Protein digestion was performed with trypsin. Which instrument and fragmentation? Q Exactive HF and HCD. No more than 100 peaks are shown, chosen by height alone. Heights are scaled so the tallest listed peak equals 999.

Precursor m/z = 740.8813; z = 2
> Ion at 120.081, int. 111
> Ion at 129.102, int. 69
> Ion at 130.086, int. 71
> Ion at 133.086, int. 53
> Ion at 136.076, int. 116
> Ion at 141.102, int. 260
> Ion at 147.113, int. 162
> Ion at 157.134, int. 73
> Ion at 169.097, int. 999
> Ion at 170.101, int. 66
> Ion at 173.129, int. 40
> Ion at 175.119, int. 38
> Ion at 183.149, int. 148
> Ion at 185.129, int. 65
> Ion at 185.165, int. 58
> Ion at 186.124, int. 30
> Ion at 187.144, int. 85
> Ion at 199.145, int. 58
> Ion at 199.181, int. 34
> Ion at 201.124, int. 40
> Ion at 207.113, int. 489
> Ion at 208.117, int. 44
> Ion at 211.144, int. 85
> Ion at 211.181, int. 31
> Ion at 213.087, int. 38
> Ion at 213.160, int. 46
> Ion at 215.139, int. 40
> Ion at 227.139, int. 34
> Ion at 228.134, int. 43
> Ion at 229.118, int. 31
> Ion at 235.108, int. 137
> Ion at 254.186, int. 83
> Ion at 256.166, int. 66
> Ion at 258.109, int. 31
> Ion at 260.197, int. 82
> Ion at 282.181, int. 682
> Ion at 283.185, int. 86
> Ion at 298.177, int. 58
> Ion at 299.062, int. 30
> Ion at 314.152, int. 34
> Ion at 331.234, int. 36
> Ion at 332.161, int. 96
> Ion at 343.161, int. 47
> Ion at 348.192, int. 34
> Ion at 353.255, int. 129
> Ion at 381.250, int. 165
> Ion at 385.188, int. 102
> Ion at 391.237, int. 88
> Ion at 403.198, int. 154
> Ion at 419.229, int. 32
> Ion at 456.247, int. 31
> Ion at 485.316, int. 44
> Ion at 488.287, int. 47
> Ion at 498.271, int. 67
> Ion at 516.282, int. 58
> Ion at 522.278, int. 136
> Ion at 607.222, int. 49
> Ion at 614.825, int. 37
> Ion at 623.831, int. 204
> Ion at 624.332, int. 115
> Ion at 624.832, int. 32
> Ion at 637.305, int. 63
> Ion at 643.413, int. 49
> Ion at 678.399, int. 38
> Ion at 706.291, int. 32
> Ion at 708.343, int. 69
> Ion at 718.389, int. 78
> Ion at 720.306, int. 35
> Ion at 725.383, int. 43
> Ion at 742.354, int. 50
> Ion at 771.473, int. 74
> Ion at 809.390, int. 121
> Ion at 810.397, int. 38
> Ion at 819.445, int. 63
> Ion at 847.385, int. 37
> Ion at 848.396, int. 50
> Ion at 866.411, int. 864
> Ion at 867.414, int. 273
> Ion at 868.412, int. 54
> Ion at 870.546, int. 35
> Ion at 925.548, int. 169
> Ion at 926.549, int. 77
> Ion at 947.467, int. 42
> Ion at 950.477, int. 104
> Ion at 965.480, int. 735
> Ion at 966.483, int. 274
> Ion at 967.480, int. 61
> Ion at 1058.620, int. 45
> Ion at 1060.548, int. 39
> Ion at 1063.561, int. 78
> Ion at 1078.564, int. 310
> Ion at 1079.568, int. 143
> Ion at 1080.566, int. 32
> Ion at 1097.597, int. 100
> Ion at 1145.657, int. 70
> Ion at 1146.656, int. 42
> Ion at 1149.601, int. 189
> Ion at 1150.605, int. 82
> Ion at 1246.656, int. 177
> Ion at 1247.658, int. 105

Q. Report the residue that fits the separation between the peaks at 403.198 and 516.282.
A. Measured gap 113.084 versus residue mass 113.084: a match to leucine or isoleucine (L/I).

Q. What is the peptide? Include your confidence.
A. SFPAIVGTADMMLK
Est. probability: 99%

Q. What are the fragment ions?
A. [(120.081, "imm F"), (129.102, "y1-H2O"), (130.086, "y1-NH3"), (141.102, "internal PA-CO"), (147.113, "y1"), (157.134, "internal AI-CO"), (169.097, "internal PA"), (170.101, "internal PA iso1"), (185.129, "internal AI"), (185.165, "internal IV-CO"), (207.113, "a2"), (208.117, "a2 iso1"), (213.160, "internal IV"), (235.108, "b2"), (260.197, "y2"), (282.181, "internal PAI"), (283.185, "internal PAI iso1"), (314.152, "b3-H2O"), (332.161, "b3"), (381.250, "internal PAIV"), (385.188, "b4-H2O"), (391.237, "y3"), (403.198, "b4"), (488.287, "a5"), (498.271, "b5-H2O"), (516.282, "b5"), (522.278, "y4"), (614.825, "y12-H2O 2+"), (623.831, "y12 2+"), (624.332, "y12 2+ iso1"), (624.832, "y12 2+ iso2"), (637.305, "y5"), (708.343, "y6"), (809.390, "y7"), (810.397, "y7 iso1"), (848.396, "y8-H2O"), (866.411, "y8"), (867.414, "y8 iso1"), (868.412, "y8 iso2"), (947.467, "y9-H2O"), (965.480, "y9"), (966.483, "y9 iso1"), (967.480, "y9 iso2"), (1060.548, "y10-H2O"), (1078.564, "y10"), (1079.568, "y10 iso1"), (1080.566, "y10 iso2"), (1149.601, "y11"), (1150.605, "y11 iso1"), (1246.656, "y12"), (1247.658, "y12 iso1")]
Likely interfering peptide: ETYNSLGVPISSTVQAIQAIK, charge 3, m/z 740.40; its peaks: y3 331.234, y6 643.413, y7 771.473, y8 870.546, y10 1058.620, y11 1145.657